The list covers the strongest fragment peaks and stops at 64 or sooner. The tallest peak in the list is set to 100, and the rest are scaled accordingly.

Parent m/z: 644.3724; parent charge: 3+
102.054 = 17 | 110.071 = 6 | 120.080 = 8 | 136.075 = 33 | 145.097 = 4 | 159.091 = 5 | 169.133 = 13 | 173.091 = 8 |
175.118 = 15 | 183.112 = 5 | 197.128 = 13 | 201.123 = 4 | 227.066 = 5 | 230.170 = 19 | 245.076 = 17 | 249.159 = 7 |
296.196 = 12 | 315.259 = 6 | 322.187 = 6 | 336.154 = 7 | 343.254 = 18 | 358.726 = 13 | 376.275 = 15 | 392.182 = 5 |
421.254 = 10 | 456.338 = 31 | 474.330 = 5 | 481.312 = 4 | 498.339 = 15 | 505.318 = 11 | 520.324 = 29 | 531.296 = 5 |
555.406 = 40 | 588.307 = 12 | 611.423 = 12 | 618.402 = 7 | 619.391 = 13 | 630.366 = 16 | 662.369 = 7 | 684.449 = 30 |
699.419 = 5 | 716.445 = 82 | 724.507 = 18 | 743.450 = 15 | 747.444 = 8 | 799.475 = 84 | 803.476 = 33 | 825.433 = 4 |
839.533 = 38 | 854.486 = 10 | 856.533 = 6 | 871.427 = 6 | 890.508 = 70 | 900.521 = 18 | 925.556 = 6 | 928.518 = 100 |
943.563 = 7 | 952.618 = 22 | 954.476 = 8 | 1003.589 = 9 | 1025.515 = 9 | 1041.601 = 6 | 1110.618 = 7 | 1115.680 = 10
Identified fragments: 175.118 is y1, 322.187 is y2, 421.254 is y3, 520.324 is y4, 619.391 is y5, 716.445 is y6, 358.726 is y6++, 803.476 is y7, 890.508 is y8, 1003.589 is y9, 343.254 is b1, 456.338 is b2, 555.406 is b3, 684.449 is b4, 799.475 is b5, 928.518 is b6, 1041.601 is b7, 699.419 is y6-NH3, 1110.618 is b8-H2O, 315.259 is a1, 900.521 is a6, 169.133 is internal-PV-CO, 183.112 is internal-LS-H2O, 197.128 is internal-PV, 201.123 is internal-LS, 227.066 is internal-ED-H2O, 245.076 is internal-ED, 296.196 is internal-PVV, 102.054 is imm(E), 120.080 is imm(F), 230.170 is tag ion
Candidate peptides:
1. [+229.1629]-ILVEDELSSPVVVFR [99%]
Modifications: a TMT 6/10/11-plex tag on the N-terminus; Elemental formula: C86[13C]4H148N19[15N]O26; Calculated mass: 1930.0978 Da; Mass error: -1.3 ppm; Share of listed intensity explained: 68%; Bond coverage: 14 of 14; Protein match: Pyridoxal-dependent decarboxylase domain-containing protein 1 (PDXDC1, A0ABI7Y0Y9); Residues: 406-420; Protein's organism: Felis catus

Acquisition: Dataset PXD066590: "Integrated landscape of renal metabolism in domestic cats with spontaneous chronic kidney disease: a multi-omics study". Origin (species): Felis catus. The sample: material: kidney medulla. Protease for the digest: trypsin. The measurements were made on Orbitrap Fusion Lumos.